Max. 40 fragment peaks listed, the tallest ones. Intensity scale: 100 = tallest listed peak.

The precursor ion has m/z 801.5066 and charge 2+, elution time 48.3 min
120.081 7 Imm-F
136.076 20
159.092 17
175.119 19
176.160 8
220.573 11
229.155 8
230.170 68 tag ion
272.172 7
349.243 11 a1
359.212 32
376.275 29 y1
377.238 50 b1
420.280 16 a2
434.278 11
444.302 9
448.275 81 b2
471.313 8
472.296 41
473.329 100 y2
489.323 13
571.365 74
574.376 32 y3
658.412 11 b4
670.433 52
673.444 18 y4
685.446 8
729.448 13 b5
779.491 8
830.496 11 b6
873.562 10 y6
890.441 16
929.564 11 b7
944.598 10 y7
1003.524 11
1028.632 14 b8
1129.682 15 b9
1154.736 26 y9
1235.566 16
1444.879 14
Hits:
- (+229.16)-FAPIATVVTPK(+229.16) 0.99
Chemical formula: C71[13C]8H130N14[15N]2O18 | Calculated mass: 1600.9958 Da | Backbone bonds with an ion: 9 of 10 | Specificity: one end was not made by the enzyme | Stretches of unproven order: P3-I4

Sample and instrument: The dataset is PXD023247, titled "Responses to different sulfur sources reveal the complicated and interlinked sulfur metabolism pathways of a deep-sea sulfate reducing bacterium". The sample analysed here came from Oceanidesulfovibrio marinus. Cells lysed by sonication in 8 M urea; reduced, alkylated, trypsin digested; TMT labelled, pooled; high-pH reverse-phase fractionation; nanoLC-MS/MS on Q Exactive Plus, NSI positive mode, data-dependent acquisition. Recorded for this sample: run type: fraction series; strain: CS1; material: cells. The peptides come from proteins digested with trypsin. Instrument used: Q Exactive Plus. Fragmentation used: HCD.